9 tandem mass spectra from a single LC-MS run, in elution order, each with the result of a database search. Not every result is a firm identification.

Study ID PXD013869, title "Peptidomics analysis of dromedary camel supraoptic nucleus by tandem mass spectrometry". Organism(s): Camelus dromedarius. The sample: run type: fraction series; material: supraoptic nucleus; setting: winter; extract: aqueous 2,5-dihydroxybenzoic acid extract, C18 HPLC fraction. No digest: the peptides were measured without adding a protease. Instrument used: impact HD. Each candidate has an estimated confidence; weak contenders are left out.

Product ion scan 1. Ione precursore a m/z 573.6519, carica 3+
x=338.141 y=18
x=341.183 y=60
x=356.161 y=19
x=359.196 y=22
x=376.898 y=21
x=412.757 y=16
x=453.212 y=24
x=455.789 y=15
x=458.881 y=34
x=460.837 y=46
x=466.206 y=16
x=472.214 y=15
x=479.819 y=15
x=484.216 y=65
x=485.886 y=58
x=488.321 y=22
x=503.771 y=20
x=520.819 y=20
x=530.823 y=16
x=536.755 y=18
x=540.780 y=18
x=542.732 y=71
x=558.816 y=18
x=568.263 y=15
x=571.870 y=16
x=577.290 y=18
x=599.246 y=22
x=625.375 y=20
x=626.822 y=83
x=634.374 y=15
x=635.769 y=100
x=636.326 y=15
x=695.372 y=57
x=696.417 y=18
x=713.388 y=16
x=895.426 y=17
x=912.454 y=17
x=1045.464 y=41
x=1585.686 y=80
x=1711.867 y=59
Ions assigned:
y5	488.321
y6 +H	625.375
y7 +A	696.417
y8²⁺ +K	412.757
b4	453.212
b9	895.426
First choice: DLSHGSAQVKAHGKKVG (highly likely)
Molecular formula: C73H123N25O23 | Mass error: +6.7 ppm | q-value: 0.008 | Neutral mass: 1717.934 Da

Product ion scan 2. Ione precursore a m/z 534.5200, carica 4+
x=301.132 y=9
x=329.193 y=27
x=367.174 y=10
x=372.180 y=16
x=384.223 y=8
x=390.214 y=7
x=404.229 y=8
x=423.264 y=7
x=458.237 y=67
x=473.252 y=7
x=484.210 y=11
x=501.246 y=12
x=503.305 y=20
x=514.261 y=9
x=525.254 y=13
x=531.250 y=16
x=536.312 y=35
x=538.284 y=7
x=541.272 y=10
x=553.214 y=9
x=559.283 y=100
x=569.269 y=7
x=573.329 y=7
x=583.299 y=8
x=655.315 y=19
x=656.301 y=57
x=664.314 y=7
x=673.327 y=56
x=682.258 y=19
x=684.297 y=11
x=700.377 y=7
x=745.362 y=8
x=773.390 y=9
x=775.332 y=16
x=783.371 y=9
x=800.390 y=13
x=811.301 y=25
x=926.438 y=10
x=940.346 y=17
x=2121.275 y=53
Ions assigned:
y3 +RPG	329.193
y4 +E	458.237
y5 +T	559.283
y6 +N	673.327
b4	501.246
b5 +Y	664.314
y5-H2O	541.272
y6-H2O	655.315
y6-NH3	656.301
y9-H2O	926.438
a4	473.252
int HY	301.132
First choice: IYSHYKQATVGDVNTERPG (highly likely)
Molecular formula: C93H143N27O31 | Mass error: +3.1 ppm | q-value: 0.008 | Source protein: Acyl-CoA-binding protein (Cadr_000006694, A0A5N4E7I5) | Neutral mass: 2134.051 Da

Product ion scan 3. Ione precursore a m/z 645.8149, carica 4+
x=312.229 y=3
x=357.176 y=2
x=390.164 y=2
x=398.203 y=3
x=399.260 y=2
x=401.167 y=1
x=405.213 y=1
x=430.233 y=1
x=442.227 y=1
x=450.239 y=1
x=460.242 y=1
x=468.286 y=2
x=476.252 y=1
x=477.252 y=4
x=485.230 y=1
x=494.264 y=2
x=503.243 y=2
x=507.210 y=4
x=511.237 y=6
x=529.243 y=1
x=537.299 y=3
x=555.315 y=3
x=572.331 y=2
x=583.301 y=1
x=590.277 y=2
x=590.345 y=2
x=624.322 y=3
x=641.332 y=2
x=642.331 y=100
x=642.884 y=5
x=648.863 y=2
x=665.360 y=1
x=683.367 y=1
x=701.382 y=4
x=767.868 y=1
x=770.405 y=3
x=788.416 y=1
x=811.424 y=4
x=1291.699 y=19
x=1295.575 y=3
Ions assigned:
y14²⁺	767.868
b3 +VVL	312.229
b4 +S	399.260
b7 +SSQ	701.382
b8 +S	788.416
b5-H2O	468.286
b6-H2O	555.315
b7-H2O	683.367
b8-H2O	770.405
First choice: VVLSSSQSEESDLGEEGKKRESEA (about even)
Neutral mass: 2579.230 Da

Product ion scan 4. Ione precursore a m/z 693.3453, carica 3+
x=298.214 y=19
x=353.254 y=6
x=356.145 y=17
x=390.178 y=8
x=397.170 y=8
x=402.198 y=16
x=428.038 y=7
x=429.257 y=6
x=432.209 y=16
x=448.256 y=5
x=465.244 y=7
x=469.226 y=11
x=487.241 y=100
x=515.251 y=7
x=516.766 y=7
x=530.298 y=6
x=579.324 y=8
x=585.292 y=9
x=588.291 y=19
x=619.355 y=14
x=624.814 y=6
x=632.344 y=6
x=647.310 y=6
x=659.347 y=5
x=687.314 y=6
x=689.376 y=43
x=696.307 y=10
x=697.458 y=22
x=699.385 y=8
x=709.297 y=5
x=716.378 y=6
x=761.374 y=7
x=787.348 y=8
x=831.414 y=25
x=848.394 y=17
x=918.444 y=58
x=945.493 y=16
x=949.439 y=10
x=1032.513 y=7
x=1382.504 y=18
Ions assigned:
y4	487.241
y5 +T	588.291
y6 +K	716.378
y7 +D	831.414
y8 +S	918.444
b6	632.344
b10	945.493
b11 +S	1032.513
b11²⁺	516.766
y4-H2O	469.226
int PEE	356.145
int SDKT	432.209
First choice: IASGFRQGGASQSDKTPEEL (highly likely)
Molecular formula: C87H140N26O33 | Mass error: +3.1 ppm | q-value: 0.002 | Source protein: Solute carrier family 2, facilitated glucose transporter member 1 (Cadr_000013761, A0A5N4DD46) | Neutral mass: 2077.014 Da

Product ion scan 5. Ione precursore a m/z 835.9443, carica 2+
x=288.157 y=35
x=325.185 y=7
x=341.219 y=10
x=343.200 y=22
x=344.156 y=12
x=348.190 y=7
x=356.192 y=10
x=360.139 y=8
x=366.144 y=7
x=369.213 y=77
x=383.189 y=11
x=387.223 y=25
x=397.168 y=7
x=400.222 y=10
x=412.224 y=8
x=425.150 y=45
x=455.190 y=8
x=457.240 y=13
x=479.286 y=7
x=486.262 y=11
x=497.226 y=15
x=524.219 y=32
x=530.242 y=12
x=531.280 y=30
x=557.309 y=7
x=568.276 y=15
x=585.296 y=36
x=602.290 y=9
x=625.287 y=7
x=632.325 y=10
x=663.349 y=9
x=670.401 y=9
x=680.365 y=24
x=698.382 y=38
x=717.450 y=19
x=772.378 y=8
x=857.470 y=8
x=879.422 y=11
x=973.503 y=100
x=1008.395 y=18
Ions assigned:
y5	531.280
y6 +T	632.325
y9 +PPF	973.503
b3 +IQT	343.200
b4 +G	400.222
b6 +NA	585.296
b7 +L	698.382
y3-NH3	288.157
b3-H2O	325.185
b4-NH3	383.189
b6-NH3	568.276
b7-H2O	680.365
a6	557.309
int TGNA	344.156
int GNAL	356.192
First choice: IQTGNALPPFTPESKA (highly likely)
Molecular formula: C75H119N19O24 | Mass error: +3.9 ppm | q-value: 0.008 | Source protein: protein-tyrosine-phosphatase (Cadr_000008266, A0A5N4DYP0) | Neutral mass: 1669.874 Da

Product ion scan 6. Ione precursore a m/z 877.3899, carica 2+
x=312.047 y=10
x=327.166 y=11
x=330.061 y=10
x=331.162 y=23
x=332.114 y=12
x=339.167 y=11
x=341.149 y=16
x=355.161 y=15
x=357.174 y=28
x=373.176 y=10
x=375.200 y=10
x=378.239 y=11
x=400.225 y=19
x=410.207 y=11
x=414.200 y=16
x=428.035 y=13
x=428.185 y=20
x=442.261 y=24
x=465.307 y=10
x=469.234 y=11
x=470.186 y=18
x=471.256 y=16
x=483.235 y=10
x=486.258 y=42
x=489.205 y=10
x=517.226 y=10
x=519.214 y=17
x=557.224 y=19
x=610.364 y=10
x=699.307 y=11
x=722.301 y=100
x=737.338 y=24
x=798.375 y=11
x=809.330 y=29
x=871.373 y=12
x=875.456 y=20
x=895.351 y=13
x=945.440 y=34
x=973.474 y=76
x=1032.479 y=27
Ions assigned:
y7	722.301
y8 +S	809.330
b4	483.235
b6 +SE	699.307
b7 +V	798.375
b8 +F	945.440
b9 +S	1032.479
int PGAD	341.149
int PGADE	470.186
int PGADES	557.224
First choice: PNRDSEVFSPGADESF (highly likely)
Molecular formula: C75H108N20O29 | Mass error: +3.5 ppm | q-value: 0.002 | Source protein: Ankyrin-2 (Ankyrin-2, A0A5N4EHI5) | Neutral mass: 1752.765 Da

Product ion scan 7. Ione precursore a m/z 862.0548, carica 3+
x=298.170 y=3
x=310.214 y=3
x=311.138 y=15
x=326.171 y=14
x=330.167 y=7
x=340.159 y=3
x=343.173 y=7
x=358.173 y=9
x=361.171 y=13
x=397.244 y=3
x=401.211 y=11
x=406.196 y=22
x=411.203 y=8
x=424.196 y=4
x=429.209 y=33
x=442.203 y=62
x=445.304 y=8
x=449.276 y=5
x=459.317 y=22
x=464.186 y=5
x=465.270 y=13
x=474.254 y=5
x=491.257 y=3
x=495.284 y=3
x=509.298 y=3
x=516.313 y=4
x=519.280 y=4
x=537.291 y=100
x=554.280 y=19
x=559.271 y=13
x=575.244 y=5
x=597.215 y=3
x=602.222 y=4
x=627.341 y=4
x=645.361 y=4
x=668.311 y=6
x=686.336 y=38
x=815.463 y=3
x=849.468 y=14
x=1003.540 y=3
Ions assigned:
y3 +VEN	361.171
y4 +L	474.254
y6 +PD	686.336
b6	627.341
First choice: DSKAPKPEDIDEEDDDVPDLVEN (about even)
Neutral mass: 2583.143 Da

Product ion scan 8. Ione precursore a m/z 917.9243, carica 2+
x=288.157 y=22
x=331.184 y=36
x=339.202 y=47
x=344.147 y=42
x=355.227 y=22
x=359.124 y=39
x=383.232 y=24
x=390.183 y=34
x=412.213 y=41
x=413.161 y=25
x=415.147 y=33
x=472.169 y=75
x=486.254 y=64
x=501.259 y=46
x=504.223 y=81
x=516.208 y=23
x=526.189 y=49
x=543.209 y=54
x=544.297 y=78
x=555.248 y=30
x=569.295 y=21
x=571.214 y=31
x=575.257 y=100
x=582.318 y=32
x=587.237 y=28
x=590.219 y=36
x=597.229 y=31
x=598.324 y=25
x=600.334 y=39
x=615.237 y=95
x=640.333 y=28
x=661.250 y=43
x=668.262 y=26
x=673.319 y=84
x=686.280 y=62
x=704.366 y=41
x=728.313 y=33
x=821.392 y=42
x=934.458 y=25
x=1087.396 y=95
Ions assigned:
y3 +HAY	390.183
y4 +N	504.223
y5 +A	575.257
y7 +FV	821.392
b4	359.124
b8	615.237
b9 +A	686.280
y13-NH3²⁺	673.319
b7-H2O	526.189
b8-H2O	597.229
b9-H2O	668.262
First choice: GGEDGGAAAQSLFVANHAY (highly likely)
Molecular formula: C79H115N23O28 | Mass error: +3.2 ppm | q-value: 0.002 | Source protein: Fructose-bisphosphate aldolase (Cadr_000019375, A0A5N4D5Z5) | Neutral mass: 1833.834 Da

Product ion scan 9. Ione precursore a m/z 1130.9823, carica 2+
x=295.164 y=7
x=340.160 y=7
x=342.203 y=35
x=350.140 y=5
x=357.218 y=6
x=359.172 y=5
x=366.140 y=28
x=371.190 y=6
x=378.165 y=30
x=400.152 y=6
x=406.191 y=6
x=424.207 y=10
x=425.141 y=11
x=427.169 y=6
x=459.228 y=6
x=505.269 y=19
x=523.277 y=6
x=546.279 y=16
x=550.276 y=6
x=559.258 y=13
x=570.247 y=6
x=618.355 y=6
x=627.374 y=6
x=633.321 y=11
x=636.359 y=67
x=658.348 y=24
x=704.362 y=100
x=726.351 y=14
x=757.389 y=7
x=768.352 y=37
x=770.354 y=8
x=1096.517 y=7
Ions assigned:
y5	570.247
y7 +PT	768.352
b3 +YVD	378.165
First choice: YVDPSSSSSYESGFPTGDHEL (about even)
Neutral mass: 2259.950 Da